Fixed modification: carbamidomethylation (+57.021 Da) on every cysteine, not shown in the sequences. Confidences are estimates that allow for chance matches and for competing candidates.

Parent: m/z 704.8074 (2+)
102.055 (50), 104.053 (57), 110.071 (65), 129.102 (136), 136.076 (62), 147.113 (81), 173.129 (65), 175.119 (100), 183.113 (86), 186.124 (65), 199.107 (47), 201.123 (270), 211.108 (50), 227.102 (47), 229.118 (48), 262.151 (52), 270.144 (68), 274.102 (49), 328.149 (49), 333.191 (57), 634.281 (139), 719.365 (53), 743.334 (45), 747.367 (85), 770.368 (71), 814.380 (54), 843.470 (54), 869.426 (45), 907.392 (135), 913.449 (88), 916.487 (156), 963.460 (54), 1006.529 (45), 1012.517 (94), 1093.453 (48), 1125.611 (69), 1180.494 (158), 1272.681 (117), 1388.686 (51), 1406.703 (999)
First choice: EVSGECLGDEWK (very strong)
PTMs: only the fixed ones
Formula: C59H89N15O23S
Monoisotopic mass: 1407.5976 Da
Precursor error: +1.8 ppm
Backbone bonds with an ion: 7 of 11
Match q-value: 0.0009
Protein match: 40S ribosomal protein S6 (NEMVEDRAFT_v1g245093, A7SGC3)
Protein positions: 35-46
Species: Nematostella vectensis
Residues the ladder does not order: E1-V2, G4-E5, G8-E10
Assignments: a2 (201.123), y10 (1180.494), y5 (634.281), y1-H2O (129.102), y7 (907.392), y6 (747.367), y1 (147.113), y2 (333.191), a1 (102.055), b2-H2O (211.108), internal SGE (274.102), y9 (1093.453), b2 (229.118)

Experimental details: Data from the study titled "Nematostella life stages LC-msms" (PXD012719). Taxonomy: Nematostella vectensis. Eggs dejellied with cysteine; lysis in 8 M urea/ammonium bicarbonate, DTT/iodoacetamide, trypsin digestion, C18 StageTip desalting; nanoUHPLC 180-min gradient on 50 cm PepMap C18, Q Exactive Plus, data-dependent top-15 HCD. Proteolytic enzyme: trypsin. Charge deconvolution was applied to those fragments whose charge was readable.